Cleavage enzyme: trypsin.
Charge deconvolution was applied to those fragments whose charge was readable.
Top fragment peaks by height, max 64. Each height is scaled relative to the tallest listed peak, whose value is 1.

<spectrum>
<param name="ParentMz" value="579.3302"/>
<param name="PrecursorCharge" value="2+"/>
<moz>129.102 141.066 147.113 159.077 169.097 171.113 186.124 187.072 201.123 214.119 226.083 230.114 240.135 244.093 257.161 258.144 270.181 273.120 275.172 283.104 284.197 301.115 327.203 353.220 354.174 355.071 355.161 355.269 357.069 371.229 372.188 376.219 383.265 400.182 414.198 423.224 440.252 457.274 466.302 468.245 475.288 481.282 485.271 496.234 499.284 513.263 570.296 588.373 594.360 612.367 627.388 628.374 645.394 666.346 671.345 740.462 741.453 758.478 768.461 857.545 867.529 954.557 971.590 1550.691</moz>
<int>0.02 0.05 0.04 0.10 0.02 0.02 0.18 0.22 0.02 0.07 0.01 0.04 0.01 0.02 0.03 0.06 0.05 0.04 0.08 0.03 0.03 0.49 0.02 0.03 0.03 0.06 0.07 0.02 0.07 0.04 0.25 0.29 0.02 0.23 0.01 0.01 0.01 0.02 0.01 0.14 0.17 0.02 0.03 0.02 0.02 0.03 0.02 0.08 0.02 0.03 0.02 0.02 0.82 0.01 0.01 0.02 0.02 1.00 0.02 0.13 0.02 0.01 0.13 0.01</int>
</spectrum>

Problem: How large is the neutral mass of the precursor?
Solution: In daltons, 1156.646, from (m/z − 1.00728) × 2.

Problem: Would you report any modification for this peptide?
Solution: No, nothing to report.

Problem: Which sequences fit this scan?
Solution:
  GENVIGIVTQK: 99%

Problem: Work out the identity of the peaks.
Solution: y1-H2O 129.10, y1 147.11, a2 159.08, IG internal 171.11, NV-CO internal 186.12, b2 187.07, VT internal 201.12, NV internal 214.12, EN-H2O internal 226.08, TQ internal 230.11, EN internal 244.09, y2-H2O 257.16, y2-NH3 258.14, VIG internal 270.18, a3 273.12, y2 275.17, b3-H2O 283.10, IGI internal 284.20, b3 301.12, NVI internal 327.20, y7-NH3^2 371.23, a4 372.19, y3 376.22, VIGI internal 383.27, b4 400.18, y4-H2O 457.27, y4 475.29, a5 485.27, b5 513.26, y5 588.37, y6-H2O 627.39, y6-NH3 628.37, y6 645.39, b7-NH3 666.35, y7-H2O 740.46, y7-NH3 741.45, y7 758.48, y8 857.55, y9-NH3 954.56, y9 971.59

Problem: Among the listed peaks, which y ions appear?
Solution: y1, y2, y3, y4, y5, y6, y7, y8 and y9.

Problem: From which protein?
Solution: Exosome complex component RRP40 (LOC113501751, A0A7E5WF35, Trichoplusia ni), residues 70 to 80.